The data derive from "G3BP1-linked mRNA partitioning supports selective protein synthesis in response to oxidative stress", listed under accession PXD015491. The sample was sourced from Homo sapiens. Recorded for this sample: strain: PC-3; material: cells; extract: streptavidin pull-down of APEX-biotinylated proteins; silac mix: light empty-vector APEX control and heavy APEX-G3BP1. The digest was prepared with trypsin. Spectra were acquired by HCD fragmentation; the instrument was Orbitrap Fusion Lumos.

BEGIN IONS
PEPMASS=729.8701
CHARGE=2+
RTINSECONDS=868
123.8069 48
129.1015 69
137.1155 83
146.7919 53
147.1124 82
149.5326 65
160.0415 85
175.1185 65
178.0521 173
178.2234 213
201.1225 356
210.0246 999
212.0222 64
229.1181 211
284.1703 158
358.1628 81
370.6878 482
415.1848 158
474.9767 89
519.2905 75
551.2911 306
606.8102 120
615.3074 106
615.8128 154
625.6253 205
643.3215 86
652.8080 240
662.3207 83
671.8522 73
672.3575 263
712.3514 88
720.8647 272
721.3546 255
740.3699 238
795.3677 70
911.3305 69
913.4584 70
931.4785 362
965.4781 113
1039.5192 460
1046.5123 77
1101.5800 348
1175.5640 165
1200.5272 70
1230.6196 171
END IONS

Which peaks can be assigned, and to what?
y1-18	137.1155
a2	201.1225
b2	229.1181
y2	284.1703
b3	358.1628
b4	415.1848
y9(2+)	551.2911
y10-18(2+)	606.8102
b6	615.3074
y10(2+)	615.8128
b11(2+)	652.8080
y11(2+)	672.3575
prec-18(2+)	720.8647
prec-17(2+)	721.3546
y7-18	913.4584
y7	931.4785
b9	1046.5123
y9	1101.5800
b10	1175.5640
y10	1230.6196

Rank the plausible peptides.
DLEGLSQR[+10.0083]HEEK[+8.0142]
Reliability: very high, 99%
Lower-ranked matches: none